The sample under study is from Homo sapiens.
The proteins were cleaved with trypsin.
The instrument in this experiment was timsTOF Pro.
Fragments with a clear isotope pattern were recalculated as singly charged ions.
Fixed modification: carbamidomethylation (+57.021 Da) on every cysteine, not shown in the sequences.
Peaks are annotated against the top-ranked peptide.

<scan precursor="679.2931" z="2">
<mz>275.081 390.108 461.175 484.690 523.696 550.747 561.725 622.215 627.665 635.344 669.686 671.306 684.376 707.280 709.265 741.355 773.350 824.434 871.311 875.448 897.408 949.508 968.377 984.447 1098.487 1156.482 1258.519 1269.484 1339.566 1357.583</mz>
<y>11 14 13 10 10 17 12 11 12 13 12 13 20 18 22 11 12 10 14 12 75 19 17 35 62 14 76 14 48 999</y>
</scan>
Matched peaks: {"897.408": "y8", "984.447": "y9 +S", "1098.487": "y10 +N", "1258.519": "y11 +C", "461.175": "b4", "709.265": "b6 +PE(na)", "1357.583": "p"}
Sequence: VCNSPEPQYGGK, carrying a sodium ion in place of a proton (+21.982 Da) at an undetermined site (0.40)
Precursor neutral mass: 1356.572 Da